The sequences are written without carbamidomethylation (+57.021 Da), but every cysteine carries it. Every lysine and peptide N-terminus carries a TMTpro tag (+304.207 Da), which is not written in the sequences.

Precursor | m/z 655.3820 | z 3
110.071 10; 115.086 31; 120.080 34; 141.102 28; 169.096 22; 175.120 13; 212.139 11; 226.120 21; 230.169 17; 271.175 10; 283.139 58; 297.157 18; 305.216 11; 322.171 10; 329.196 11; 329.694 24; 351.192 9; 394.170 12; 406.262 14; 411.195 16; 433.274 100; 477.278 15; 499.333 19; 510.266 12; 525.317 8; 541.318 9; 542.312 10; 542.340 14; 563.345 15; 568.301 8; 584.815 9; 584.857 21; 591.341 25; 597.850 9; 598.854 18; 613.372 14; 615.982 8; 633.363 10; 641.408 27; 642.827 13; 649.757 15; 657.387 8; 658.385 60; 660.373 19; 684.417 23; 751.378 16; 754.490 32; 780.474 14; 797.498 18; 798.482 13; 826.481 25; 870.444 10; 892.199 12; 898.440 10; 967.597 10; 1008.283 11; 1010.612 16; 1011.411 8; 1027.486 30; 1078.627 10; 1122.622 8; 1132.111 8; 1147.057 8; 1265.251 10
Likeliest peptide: QPQPAQNVLAAPR[+0.9840]LR
Chance of being right: 90%
Other contenders: none
Calculated mass: 1963.1288 Da
Matched intensity: 32%
Bonds covered: 9 of 14
From protein: DNA-directed RNA polymerase II subunit GRINL1A, isoforms 4/5 (POLR2M, Q6EEV4)
Residues: 33-47
Species: Homo sapiens
Precursor neutral mass: 1963.124 Da
Ion assignments:
- 433.274: b1
- 658.385: b3
- 826.481: b5
- 684.417: y6
- 297.157: internal QPA
- 797.498: y7
- 1010.612: y9
- 780.474: y7-NH3
- 613.372: y5
- 542.340: y4
- 798.482: a5
- 175.120: y1
- 510.266: internal PAQNV
- 305.216: tag ion
- 271.175: y2-NH3
- 525.317: y4-NH3

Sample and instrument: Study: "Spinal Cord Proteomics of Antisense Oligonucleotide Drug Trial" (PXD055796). The biological source of the sample is Homo sapiens. Conditions of this sample: run type: fraction series; material: spinal cord tissue; extract: high-pH reversed-phase peptide fraction; fraction: 86. Proteins were cut into peptides with trypsin. Spectra were recorded on Orbitrap Astral using HCD fragmentation.